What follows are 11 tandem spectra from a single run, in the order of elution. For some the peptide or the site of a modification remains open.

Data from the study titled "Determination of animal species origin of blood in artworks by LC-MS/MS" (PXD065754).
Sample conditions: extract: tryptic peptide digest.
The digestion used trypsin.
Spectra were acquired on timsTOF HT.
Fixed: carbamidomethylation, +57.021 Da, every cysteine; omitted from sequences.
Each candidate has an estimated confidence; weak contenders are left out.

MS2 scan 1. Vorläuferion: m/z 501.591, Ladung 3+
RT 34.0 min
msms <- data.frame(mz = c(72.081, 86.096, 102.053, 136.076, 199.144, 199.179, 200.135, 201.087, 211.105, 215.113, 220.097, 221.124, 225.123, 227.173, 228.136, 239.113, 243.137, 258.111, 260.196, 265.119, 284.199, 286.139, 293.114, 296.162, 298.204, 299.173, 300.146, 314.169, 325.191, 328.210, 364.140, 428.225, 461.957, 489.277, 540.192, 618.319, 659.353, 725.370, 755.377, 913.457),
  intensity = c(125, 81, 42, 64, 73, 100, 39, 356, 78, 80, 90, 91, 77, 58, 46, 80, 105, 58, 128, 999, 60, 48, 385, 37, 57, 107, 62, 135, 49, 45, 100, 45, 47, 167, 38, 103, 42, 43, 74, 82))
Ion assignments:
m/z 86.096: L/I immonium
m/z 102.053: E immonium
m/z 136.076: Y immonium
m/z 199.179: LI-CO internal
m/z 201.087: EA internal
m/z 227.173: LI internal
m/z 239.113: TH internal
m/z 265.119: a2
m/z 284.199: LIG internal
m/z 293.114: b2
m/z 296.162: EAL-H2O internal
m/z 314.169: EAL internal
m/z 489.277: y4
m/z 618.319: y5
m/z 755.377: y6
Suggested sequence: YEALIGTHESNIR
Reliability: 0.90
Chemical formula: C65H103N19O22; From protein: Fibrinogen C-terminal domain-containing protein (FGG, A0ABI7YZQ5)

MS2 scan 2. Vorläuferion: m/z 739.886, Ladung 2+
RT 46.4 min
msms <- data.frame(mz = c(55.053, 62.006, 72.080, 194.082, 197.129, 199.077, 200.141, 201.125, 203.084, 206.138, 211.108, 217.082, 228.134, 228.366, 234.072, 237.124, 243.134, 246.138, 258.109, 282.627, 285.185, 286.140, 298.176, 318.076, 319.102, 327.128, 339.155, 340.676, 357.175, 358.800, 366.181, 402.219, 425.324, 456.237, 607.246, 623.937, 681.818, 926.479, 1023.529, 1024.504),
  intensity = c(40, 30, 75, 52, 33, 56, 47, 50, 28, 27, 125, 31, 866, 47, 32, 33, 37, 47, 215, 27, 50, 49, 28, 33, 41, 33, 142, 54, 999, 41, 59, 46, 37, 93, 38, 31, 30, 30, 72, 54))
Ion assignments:
m/z 72.080: V immonium
m/z 197.129: VP internal
m/z 200.141: a2
m/z 201.125: SL internal
m/z 211.108: b2-NH3
m/z 228.134: b2
m/z 258.109: QE internal
m/z 298.176: PSL internal
m/z 357.175: b3
m/z 456.237: b4
m/z 926.479: y7
m/z 1023.529: y8
Suggested sequence: VQEVPSLYYQPR
Reliability: 0.90
Chemical formula: C68H103N17O20; From protein: Pregnancy zone protein-like (PZP, A0ABI7YCX2)

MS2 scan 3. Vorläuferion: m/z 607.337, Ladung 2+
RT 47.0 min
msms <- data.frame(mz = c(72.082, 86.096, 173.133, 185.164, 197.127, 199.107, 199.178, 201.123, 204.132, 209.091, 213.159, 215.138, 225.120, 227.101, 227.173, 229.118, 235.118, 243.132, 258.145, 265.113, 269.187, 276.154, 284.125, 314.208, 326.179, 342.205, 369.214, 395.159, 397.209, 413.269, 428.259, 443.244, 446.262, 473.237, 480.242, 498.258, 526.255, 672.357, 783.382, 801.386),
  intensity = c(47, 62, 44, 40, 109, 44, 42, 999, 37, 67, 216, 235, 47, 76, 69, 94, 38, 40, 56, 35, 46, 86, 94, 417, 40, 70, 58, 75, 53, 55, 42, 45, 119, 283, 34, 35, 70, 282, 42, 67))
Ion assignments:
m/z 72.082: V immonium
m/z 86.096: L/I immonium
m/z 185.164: LV-CO internal
m/z 199.107: EP-CO internal
m/z 201.123: b2
m/z 209.091: EP-H2O internal
m/z 213.159: LV internal
m/z 215.138: LE-CO internal
m/z 227.101: EP internal
m/z 229.118: VE internal
m/z 243.132: LE internal
m/z 258.145: y2-H2O
m/z 276.154: y2
m/z 284.125: PEG internal
m/z 314.208: b3
m/z 342.205: LVE internal
m/z 397.209: PEGL internal
m/z 413.269: b4
m/z 446.262: y4
m/z 526.255: PEGLE internal
m/z 672.357: y6
m/z 783.382: y7-H2O
Suggested sequence: SLLVEPEGLEK
Reliability: 0.99
Chemical formula: C54H92N12O19

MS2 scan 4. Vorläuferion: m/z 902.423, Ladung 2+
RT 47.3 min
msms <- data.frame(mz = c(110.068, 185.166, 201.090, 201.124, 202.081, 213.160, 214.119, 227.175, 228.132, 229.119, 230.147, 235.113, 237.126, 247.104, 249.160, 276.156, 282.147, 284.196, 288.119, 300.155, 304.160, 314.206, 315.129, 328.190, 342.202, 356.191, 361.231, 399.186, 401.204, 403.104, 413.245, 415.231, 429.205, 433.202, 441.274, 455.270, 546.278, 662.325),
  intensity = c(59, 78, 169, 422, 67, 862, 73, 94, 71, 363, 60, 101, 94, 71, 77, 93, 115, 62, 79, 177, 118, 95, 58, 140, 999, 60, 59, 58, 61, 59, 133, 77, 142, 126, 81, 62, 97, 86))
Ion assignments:
m/z 185.166: a2
m/z 201.124: VE-CO internal
m/z 213.160: b2
m/z 229.119: VE internal
m/z 282.147: EVA-H2O internal
m/z 300.155: EVA internal
m/z 304.160: y2
m/z 314.206: a3
m/z 342.202: b3
m/z 433.202: y3
m/z 441.274: b4
m/z 546.278: y4
Suggested sequence: LVEVAEVDCQDIEER
Reliability: 0.90
Chemical formula: C74H122N20O30S; From protein: Spectrin beta chain (SPTB, A0ABI8ABE0)

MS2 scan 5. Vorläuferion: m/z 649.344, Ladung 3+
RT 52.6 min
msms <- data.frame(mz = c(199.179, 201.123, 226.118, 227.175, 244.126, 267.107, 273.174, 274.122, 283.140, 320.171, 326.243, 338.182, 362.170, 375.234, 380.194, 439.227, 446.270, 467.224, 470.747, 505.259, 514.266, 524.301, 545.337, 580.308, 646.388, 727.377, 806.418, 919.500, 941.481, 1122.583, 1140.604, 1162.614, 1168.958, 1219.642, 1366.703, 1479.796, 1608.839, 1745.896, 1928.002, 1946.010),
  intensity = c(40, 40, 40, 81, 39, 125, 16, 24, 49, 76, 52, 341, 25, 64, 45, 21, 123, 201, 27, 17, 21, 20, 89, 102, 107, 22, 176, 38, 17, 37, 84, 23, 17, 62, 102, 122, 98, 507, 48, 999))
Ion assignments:
m/z 201.123: b2
m/z 267.107: HE internal
m/z 273.174: y5^2
m/z 274.122: LC internal
m/z 320.171: b3-H2O
m/z 338.182: b3
m/z 375.234: y3
m/z 380.194: LHE internal
m/z 439.227: a4
m/z 446.270: y4
m/z 467.224: b4
m/z 505.259: b9-H2O^2
m/z 514.266: b9^2
m/z 524.301: y9^2
m/z 545.337: y5
m/z 580.308: b5
m/z 646.388: y6
m/z 727.377: b6
m/z 806.418: y7
m/z 919.500: y8
m/z 1122.583: b10-H2O
m/z 1140.604: b10
m/z 1162.614: y10
m/z 1219.642: y11
m/z 1366.703: y12
m/z 1479.796: y13
m/z 1608.839: y14
m/z 1745.896: y15
m/z 1946.010: prec
Suggested sequence: SLHELFGDKLCTVASLR
Reliability: 0.99
Chemical formula: C85H140N24O26S; From protein: Albumin (ALB, A0ABI7XGQ1)

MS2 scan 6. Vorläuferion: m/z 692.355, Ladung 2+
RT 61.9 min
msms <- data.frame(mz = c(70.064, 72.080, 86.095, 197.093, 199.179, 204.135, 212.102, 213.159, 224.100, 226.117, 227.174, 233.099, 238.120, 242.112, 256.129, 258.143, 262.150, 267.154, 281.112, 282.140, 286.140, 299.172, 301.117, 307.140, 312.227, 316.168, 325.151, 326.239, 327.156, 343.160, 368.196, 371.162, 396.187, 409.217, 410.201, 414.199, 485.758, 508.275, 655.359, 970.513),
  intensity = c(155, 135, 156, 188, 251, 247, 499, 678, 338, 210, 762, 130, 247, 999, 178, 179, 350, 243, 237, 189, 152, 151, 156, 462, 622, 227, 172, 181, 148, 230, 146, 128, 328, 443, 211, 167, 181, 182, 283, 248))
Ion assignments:
m/z 70.064: P immonium
m/z 72.080: V immonium
m/z 212.102: b3-H2O
m/z 224.100: GPS-H2O internal
m/z 238.120: TGP-H2O internal
m/z 242.112: GPS internal
m/z 256.129: TGP internal
m/z 262.150: y2
m/z 343.160: TGPS internal
m/z 396.187: b5-H2O
m/z 409.217: y3
m/z 414.199: b5
m/z 485.758: y8^2
m/z 655.359: y5
m/z 970.513: y8
Suggested sequence: ATGPSPAFFVFSR
Reliability: 0.90
Chemical formula: C66H94N16O17; From protein: Ig-like domain-containing protein (IGHM, A0ABI7Y0A9)

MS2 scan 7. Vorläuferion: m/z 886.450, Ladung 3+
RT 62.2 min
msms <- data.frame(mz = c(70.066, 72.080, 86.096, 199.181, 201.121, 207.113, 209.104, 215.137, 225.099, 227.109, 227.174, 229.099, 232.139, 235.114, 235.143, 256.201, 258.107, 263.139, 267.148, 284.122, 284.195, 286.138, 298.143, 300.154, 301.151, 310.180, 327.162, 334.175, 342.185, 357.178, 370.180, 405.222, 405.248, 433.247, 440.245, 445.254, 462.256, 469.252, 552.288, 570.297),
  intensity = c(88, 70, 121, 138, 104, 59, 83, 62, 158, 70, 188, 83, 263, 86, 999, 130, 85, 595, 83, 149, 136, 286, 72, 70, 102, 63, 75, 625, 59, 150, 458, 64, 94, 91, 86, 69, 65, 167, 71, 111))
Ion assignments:
m/z 70.066: P immonium
m/z 72.080: V immonium
m/z 86.096: L/I immonium
m/z 215.137: LT internal
m/z 229.099: MP internal
m/z 232.139: y2
m/z 235.143: a2
m/z 263.139: b2
m/z 286.138: IGD internal
m/z 334.175: b3
m/z 405.222: PHIG internal
m/z 405.248: a4
m/z 433.247: b4
m/z 445.254: PPHI internal
m/z 570.297: y11^2
Suggested sequence: YVAVMPPHIGDQPLTGAYSVTLDGR
Reliability: 0.60
Other possibilities: other, 0.40

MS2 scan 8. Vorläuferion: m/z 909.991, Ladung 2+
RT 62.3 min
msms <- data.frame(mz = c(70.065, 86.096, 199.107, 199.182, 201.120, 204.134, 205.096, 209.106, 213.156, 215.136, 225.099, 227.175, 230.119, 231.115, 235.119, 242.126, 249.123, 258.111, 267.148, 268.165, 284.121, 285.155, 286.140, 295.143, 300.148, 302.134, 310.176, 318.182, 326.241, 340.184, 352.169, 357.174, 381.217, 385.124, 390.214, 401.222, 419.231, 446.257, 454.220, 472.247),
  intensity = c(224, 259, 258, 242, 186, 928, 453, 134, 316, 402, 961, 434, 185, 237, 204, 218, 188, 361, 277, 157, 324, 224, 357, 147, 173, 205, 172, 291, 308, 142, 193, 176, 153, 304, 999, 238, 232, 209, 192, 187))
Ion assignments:
m/z 86.096: L/I immonium
m/z 204.134: y2
m/z 205.096: b2
m/z 285.155: NGL internal
m/z 302.134: TAE internal
m/z 318.182: b3
m/z 390.214: y3
m/z 401.222: b4-H2O
m/z 419.231: b4
m/z 472.247: b5-H2O
Suggested sequence: GFLTAEEKGLVNGLWGK
Reliability: 0.90
Chemical formula: C84H131N21O24; From protein: Hemoglobin subunit beta-A/B (HBB, P07412)

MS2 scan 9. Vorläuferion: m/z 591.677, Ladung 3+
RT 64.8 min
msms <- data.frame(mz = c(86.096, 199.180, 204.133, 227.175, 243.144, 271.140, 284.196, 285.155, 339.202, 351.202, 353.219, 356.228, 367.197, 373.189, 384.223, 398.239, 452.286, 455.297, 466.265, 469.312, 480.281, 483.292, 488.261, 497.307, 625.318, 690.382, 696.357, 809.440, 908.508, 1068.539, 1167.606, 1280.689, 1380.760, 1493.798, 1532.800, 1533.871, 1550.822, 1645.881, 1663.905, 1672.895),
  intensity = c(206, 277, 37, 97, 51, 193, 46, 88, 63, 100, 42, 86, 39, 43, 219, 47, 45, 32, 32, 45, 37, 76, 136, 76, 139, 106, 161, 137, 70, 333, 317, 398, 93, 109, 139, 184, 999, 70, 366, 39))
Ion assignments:
m/z 86.096: L/I immonium
m/z 199.180: a2
m/z 204.133: y2
m/z 227.175: b2
m/z 284.196: b3
m/z 351.202: y3
m/z 398.239: b4
m/z 469.312: a5
m/z 480.281: b5-NH3
m/z 497.307: b5
Suggested sequence: LLGNVLVCVLARNFGK
Reliability: 0.90
Chemical formula: C80H137N23O20S; From protein: Hemoglobin subunit delta (HBD, P02042)

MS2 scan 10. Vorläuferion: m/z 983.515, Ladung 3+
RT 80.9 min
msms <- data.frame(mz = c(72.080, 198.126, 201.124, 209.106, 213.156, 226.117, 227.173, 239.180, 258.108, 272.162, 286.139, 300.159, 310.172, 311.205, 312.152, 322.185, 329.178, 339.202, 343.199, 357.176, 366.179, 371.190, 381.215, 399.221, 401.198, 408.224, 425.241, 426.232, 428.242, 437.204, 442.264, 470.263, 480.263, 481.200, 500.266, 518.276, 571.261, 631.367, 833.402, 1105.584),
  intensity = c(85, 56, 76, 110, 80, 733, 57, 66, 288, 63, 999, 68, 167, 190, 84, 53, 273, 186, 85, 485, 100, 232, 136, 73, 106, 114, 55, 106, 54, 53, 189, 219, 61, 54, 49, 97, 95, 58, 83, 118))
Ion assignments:
m/z 72.080: V immonium
m/z 226.117: PGA internal
m/z 258.108: ADA internal
m/z 272.162: TAV internal
m/z 286.139: b3
m/z 310.172: y2
m/z 322.185: AHL internal
m/z 339.202: LPGA internal
m/z 343.199: TAVA internal
m/z 357.176: b4
m/z 366.179: HLD internal
m/z 371.190: ADAL internal
m/z 381.215: y3
m/z 426.232: PGALS internal
m/z 442.264: a5
m/z 470.263: b5
m/z 500.266: y9-H2O^2
m/z 518.276: y4
m/z 631.367: y5
m/z 833.402: y7
Suggested sequence: VADALTTAVAHLDDLPGALSALSDLHAYK
Reliability: 0.90
Chemical formula: C131H210N34O43

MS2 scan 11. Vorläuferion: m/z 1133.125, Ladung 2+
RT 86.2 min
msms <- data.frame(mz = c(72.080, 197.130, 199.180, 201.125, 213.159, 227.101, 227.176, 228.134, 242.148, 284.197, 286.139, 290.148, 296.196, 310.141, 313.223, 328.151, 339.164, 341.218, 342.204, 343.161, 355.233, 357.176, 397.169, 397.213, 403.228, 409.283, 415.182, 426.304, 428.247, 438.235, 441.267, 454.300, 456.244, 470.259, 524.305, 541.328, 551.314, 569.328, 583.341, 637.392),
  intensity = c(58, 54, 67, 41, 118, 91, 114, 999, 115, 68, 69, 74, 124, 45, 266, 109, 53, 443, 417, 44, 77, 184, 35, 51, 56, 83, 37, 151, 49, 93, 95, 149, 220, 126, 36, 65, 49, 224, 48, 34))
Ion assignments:
m/z 72.080: V immonium
m/z 228.134: b3
m/z 242.148: LAG internal
m/z 284.197: AVL internal
m/z 290.148: y2
m/z 310.141: PET-H2O internal
m/z 313.223: a4
m/z 328.151: PET internal
m/z 341.218: b4
m/z 342.204: LLD internal
m/z 355.233: QLL internal
m/z 403.228: y3
m/z 415.182: PETS internal
m/z 426.304: a5
m/z 441.267: VLLD internal
m/z 454.300: b5
m/z 470.259: QLLD internal
m/z 551.314: b6-H2O
m/z 569.328: b6
Suggested sequence: GAVLLDLPETSLAGVANQLLDR
Reliability: 0.90
Chemical formula: C99H169N27O33; From protein: Anion exchange protein (SLC4A1, A0ABI7ZBZ1)